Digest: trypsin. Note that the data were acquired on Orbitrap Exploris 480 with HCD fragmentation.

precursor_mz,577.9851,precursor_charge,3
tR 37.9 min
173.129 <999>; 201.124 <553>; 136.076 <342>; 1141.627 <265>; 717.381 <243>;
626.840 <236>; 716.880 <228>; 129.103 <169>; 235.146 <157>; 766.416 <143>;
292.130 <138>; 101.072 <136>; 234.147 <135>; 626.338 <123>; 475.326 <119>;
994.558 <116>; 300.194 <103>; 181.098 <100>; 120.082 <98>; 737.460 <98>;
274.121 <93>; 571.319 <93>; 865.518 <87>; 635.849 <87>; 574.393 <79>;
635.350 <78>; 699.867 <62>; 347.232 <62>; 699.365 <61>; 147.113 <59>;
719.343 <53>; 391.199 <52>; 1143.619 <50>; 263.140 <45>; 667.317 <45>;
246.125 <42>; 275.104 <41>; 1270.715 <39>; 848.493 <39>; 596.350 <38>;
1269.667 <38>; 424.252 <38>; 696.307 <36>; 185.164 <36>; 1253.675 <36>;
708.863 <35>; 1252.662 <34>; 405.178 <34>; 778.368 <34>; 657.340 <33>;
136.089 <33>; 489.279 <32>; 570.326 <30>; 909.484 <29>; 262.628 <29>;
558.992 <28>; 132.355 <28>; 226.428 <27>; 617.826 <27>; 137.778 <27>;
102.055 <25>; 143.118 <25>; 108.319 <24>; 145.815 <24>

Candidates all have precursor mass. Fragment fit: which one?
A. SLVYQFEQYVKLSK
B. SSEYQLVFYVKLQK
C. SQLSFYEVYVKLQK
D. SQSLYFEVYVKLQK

SLVYQFEQYVKLSK, candidate A.

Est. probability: 99%
Labelled peaks:
101.072  imm(Q)
102.055  imm(E)
120.082  imm(F)
129.103  y1-H2O
136.076  imm(Y)
147.113  y1
173.129  a2
201.124  b2
234.147  y2
235.146  internal-VY-CO
263.140  internal-VY
292.130  internal-YQ
300.194  b3
347.232  y3
391.199  internal-VYQ
405.178  internal-QFE
475.326  y4
571.319  y9 2+
574.393  y5
626.338  y10-H2O 2+
626.840  y10-NH3 2+
635.350  y10 2+
635.849  y10 2+ isotope
716.880  y11 2+
717.381  y11 2+ isotope
737.460  y6
766.416  y12 2+
848.493  y7-NH3
865.518  y7
994.558  y8
1141.627  y9
1252.662  y10-NH3
1253.675  y10-NH3 isotope